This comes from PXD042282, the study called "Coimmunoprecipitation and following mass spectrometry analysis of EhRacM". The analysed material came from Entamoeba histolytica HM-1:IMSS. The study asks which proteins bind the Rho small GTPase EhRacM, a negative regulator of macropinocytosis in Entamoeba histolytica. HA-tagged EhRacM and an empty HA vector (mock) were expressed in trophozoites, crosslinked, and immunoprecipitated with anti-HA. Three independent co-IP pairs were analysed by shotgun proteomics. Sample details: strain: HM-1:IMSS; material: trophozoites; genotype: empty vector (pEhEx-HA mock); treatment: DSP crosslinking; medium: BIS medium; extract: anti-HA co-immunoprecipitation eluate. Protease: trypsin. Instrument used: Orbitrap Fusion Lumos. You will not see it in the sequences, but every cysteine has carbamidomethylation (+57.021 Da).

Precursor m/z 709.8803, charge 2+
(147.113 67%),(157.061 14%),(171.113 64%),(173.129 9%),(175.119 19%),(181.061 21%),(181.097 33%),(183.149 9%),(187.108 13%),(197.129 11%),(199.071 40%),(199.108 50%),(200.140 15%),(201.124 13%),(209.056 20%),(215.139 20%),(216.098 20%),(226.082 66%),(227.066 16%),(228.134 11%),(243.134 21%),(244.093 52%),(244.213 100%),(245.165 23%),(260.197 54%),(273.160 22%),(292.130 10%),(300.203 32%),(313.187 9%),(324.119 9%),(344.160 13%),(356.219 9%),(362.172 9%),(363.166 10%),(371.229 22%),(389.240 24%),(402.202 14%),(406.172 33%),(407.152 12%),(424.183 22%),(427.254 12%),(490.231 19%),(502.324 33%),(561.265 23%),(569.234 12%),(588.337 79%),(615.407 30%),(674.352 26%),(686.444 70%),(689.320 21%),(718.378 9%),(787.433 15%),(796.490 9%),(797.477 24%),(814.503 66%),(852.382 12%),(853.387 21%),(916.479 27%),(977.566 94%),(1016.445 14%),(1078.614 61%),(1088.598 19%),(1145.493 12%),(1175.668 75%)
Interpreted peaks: 147.113 y1, 260.197 y2, 389.240 y3, 502.324 y4, 615.407 y5, 686.444 y6, 814.503 y7, 977.566 y8, 1078.614 y9, 1175.668 y10, 588.337 y10^2, 244.093 b2, 371.229 y3-H2O, 796.490 y7-H2O, 797.477 y7-NH3, 226.082 b2-H2O, 227.066 b2-NH3, 324.119 b3-NH3, 424.183 b4-H2O, 216.098 a2, 171.113 PT-CO internal, 181.097 PT-H2O internal, 199.108 PT internal, 215.139 LE-CO internal, 243.134 LE internal, 292.130 YQ internal, 313.187 QAL internal, 344.160 PTY-H2O internal, 356.219 LLE internal, 362.172 PTY internal, 363.166 YQA internal, 427.254 ALLE internal, 490.231 PTYQ internal, 561.265 PTYQA internal, 674.352 PTYQAL internal
Shortlist: {"ENPTYQALLEIK": "99%"}
Mods: none
Chemical formula: C64H103N15O21
Precursor mass error: +0.5 ppm
Matched intensity: 67%
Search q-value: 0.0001
Protein match: Rhodanese domain-containing protein (EHI_181530, C4M8R5)
Protein positions: 576-587
Species: Entamoeba histolytica
Neutral mass: 1417.746 Da
Residues the ladder does not order: E1-N2